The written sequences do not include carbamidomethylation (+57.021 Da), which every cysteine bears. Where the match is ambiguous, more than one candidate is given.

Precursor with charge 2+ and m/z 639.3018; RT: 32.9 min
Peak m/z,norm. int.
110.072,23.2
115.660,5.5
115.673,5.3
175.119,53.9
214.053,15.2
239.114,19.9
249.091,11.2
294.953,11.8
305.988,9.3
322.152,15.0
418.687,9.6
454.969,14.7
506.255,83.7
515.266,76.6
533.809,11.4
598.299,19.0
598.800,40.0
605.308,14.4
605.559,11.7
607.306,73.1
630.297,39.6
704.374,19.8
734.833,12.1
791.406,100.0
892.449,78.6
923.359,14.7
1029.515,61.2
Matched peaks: 175.119 -> y1 +R, 605.308 -> y5, 704.374 -> y6 +V, 791.406 -> y7 +S, 892.449 -> y8 +T, 1029.515 -> y9 +H, 515.266 -> y9(2+), 249.091 -> b2 +TM[+15.9949], 506.255 -> y9-H2O(2+), 322.152 -> b3-CH4SO, 607.306 -> precursor-CH4SO(2+), 630.297 -> precursor-H2O(2+), 239.114 -> int(HT), 110.072 -> immonium H
Best candidate: TM[+15.9949]HTSVMALDR
Chance of being right: 0.99
Theoretical neutral mass: 1276.5904 Da; Bonds covered: 6 of 10; From protein: Kelch repeat and BTB domain-containing protein 3 (KBTBD3, Q8NAB2); Organism: Homo sapiens; Measured neutral mass: 1276.589 Da; Order taken from the database: T1-M2, M7-D10

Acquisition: Sample source (organism): Homo sapiens. The proteins underwent trypsin digestion. The fragmentation method was HCD.